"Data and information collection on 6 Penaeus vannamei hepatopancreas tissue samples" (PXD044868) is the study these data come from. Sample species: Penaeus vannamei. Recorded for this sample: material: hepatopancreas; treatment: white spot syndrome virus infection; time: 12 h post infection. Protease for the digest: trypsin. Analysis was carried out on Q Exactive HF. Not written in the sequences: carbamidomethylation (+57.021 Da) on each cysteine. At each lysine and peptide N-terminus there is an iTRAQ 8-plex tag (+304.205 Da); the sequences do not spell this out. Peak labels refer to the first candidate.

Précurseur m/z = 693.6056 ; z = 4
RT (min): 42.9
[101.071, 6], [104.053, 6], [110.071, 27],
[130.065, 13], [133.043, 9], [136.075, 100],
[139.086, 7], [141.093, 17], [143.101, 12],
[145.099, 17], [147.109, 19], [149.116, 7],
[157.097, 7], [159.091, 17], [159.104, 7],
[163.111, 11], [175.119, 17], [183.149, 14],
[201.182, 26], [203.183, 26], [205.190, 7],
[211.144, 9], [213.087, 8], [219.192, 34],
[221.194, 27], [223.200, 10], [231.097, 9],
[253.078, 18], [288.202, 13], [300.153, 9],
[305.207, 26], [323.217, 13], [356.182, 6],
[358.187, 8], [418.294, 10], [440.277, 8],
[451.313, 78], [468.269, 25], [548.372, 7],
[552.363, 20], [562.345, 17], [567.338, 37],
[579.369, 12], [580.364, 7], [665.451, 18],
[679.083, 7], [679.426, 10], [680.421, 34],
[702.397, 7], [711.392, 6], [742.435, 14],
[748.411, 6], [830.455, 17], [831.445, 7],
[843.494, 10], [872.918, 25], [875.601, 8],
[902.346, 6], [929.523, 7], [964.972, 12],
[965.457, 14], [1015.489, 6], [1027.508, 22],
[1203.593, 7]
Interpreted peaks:
| m/z | ion |
|---|---|
| 451.313 | y1 |
| 579.369 | y2 |
| 742.435 | y3 |
| 964.972 | y13^2 |
| 468.269 | b1 |
| 567.338 | b2 |
| 680.421 | b3 |
| 843.494 | b4 |
| 872.918 | b12^2 |
| 1015.489 | b14^2 |
| 562.345 | y2-17 |
| 440.277 | a1 |
| 101.071 | immonium Q |
| 136.075 | immonium Y |
| 159.091 | immonium W |
| 305.207 | whole tag |
Leading candidate: YVLYPSSEDRDDWVYQK - secure
Formula: C113[13C]14H187N29[15N]2O38
Intensity explained: 41%
Bonds covered: 8 of 16
Protein: VCBS repeat-containing protein (C7M84_000902, A0A423TV81)
Location: 339-355
Organism: Penaeus vannamei
Precursor neutral mass: 2770.393 Da